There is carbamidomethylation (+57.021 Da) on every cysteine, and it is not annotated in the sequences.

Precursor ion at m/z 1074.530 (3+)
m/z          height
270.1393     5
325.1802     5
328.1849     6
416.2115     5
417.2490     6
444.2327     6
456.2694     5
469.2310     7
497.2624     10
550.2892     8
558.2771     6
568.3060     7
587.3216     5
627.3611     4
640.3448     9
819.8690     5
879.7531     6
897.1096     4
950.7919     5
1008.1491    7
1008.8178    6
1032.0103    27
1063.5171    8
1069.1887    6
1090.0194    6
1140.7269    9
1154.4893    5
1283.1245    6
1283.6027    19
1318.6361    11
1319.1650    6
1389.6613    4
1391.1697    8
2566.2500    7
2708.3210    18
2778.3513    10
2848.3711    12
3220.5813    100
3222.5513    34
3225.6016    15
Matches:
- VTTAAAAAATSQDPEQHLTELREPASGTNQR 0.60
- another sequence or form 0.40
Observed mass: 3220.568 Da
Explained peaks:
497.2624: b6-H2O
558.2771: y10(2+)
568.3060: b7-H2O
1032.0103: y18(2+)
1283.1245: y23(2+)
1318.6361: y24(2+)
1389.6613: y26(2+)
2778.3513: y26

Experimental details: Taxon: Mus musculus. Protein digestion was performed with trypsin. Instrument = timsTOF Pro. Fragments with a clear isotope pattern were recalculated as singly charged ions.